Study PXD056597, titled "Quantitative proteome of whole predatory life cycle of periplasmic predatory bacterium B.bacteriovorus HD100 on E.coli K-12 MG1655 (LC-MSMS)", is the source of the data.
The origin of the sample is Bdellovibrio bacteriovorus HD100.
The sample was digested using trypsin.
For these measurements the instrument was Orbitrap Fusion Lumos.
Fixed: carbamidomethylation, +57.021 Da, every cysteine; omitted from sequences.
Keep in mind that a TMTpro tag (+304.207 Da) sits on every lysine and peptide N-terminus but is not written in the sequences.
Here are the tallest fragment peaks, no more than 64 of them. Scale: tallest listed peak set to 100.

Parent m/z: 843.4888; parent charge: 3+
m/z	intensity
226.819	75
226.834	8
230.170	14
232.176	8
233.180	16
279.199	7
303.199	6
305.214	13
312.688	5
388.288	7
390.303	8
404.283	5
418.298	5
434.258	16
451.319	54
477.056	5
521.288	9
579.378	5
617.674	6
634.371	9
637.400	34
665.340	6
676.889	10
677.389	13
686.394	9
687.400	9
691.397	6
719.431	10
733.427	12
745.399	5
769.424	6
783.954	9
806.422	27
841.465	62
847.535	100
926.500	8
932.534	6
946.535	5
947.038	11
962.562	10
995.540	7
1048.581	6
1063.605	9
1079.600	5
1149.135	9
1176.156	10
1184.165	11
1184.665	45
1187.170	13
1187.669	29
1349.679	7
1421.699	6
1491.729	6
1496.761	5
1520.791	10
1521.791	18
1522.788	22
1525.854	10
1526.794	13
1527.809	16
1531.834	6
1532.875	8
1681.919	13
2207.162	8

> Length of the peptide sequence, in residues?
14 residues in total.

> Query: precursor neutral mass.
2527.445 Da, calculated as (m/z − 1.00728) × 3.

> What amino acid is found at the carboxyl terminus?
Lysine, K.

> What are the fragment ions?
451.319 = y1 +K | 637.400 = y2 +W | 847.535 = y4 +PL | 962.562 = y5 +D | 1063.605 = y6 +T | 434.258 = b1 +E | 521.288 = b2 +S | 634.371 = b3 +L | 691.397 = b4 +G | 806.422 = b5 +D | 676.889 = b7^2+ +KN | 733.427 = b8^2+ +L | 783.954 = b9^2+ +T | 1681.919 = b10 +D | 841.465 = b10^2+ | 946.535 = b12^2+ +PL | 305.214 = whole tag | 677.389 = b7^2+ 13C | 947.038 = b12^2+ 13C

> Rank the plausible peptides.
* ESLGDKNLTDPLWK, probability 99%

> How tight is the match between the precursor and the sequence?
Expected m/z 843.4895; deviation -0.9 ppm.

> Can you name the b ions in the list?
b1, b2, b3, b4, b5, b7, b8, b9, b10 and b12.

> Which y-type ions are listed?
y1, y2, y4, y5 and y6.